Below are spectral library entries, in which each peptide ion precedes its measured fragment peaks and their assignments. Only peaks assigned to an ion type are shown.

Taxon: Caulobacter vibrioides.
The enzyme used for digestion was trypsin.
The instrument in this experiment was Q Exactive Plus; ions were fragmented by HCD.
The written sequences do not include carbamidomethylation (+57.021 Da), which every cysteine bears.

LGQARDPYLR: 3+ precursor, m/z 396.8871
84.045=5 (immonium Q-NH3)
86.097=100 (immonium L/I)
101.071=4 (immonium Q)
136.076=2 (immonium Y)
143.118=3 (a2)
158.092=3 (y1-NH3)
171.112=3 (b2)
175.119=19 (y1)
186.086=3 (internal-GQ)
288.204=3 (y2)
445.743=10 (y7 2+)
509.776=5 (y8 2+)
529.771=4 (y9-NH3 2+)
538.285=50 (y9 2+)
548.321=27 (y4)
Probability correct: 99%

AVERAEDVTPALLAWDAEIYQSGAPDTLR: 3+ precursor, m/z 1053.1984
282.181=10 (internal-PAL)
389.250=24 (y3)
486.238=7 (b9 2+)
534.775=8 (b10 2+)
570.285=28 (b11 2+)
601.331=100 (y5)
626.832=13 (b12 2+)
672.366=9 (y6)
683.370=29 (b13 2+)
729.389=41 (y7)
816.421=48 (y8)
870.429=14 (b8)
927.462=10 (y9-NH3)
944.479=36 (y9)
953.466=12 (y17 2+)
971.482=65 (b9)
1107.534=82 (y10)
1139.558=22 (b11)
1220.620=27 (y11)
1252.659=26 (b12)
1349.650=10 (y12)
1365.739=29 (b13)
1420.701=26 (y13)
1436.777=42 (b14)
1535.718=11 (y14)
1721.784=12 (y15)
Probability correct: 99%